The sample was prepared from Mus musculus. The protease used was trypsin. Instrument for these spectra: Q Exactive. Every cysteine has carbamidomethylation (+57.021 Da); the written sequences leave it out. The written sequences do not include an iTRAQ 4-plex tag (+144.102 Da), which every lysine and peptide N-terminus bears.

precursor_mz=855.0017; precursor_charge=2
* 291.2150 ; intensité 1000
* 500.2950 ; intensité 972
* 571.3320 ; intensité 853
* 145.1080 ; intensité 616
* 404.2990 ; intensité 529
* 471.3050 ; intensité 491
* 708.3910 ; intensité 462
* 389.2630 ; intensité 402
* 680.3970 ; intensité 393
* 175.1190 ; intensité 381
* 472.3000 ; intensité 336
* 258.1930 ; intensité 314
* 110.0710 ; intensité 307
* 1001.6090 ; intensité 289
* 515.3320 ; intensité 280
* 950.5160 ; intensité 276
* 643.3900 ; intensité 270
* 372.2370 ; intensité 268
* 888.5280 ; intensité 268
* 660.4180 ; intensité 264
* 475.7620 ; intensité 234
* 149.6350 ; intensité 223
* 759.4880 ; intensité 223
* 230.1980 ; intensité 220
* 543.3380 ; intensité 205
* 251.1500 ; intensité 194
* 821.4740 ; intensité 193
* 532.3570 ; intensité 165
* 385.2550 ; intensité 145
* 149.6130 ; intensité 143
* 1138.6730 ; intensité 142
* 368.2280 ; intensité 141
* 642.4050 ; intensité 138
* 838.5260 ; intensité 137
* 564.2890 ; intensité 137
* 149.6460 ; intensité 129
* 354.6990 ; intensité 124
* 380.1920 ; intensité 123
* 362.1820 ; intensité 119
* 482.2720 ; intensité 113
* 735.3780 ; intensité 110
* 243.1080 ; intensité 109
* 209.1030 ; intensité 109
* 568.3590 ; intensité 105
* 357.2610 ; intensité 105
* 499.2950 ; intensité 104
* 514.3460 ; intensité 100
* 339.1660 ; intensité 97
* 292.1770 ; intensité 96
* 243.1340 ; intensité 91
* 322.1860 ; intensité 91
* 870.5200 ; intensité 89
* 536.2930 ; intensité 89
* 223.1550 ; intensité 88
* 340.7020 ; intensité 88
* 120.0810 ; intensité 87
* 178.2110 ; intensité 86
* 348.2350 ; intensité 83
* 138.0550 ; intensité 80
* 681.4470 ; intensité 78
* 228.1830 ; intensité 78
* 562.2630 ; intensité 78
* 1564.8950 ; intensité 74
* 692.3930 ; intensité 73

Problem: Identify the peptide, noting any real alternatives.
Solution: {"LNQAHLEVQQLK": 0.99}

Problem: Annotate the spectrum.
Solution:
110.0710	immonium H
145.1080	cleaved tag
209.1030	internal AH
223.1550	internal HL-CO
230.1980	a1
243.1080	internal NQ
243.1340	internal LE
251.1500	internal HL
258.1930	b1
291.2150	y1
322.1860	internal AHL
362.1820	internal HLE-H2O
372.2370	b2
380.1920	internal HLE
404.2990	y2
472.3000	a3
475.7620	b7++
500.2950	b3
514.3460	y3-H2O
515.3320	y3-NH3
532.3570	y3
543.3380	a4
571.3320	b4
642.4050	y4-H2O
643.3900	y4-NH3
660.4180	y4
680.3970	a5
708.3910	b5
759.4880	y5
821.4740	b6
870.5200	y6-H2O
888.5280	y6
950.5160	b7
1001.6090	y7
1138.6730	y8

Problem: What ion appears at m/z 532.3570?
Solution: The peak at m/z 532.3570 comes from y3, that is, the last 3 residues (QLK), charge 1+.

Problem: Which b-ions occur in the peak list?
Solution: b1, b2, b3, b4, b5, b6 and b7.

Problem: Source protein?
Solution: Outer dense fiber protein 2 (Odf2, A3KGV1), residues 522 to 533.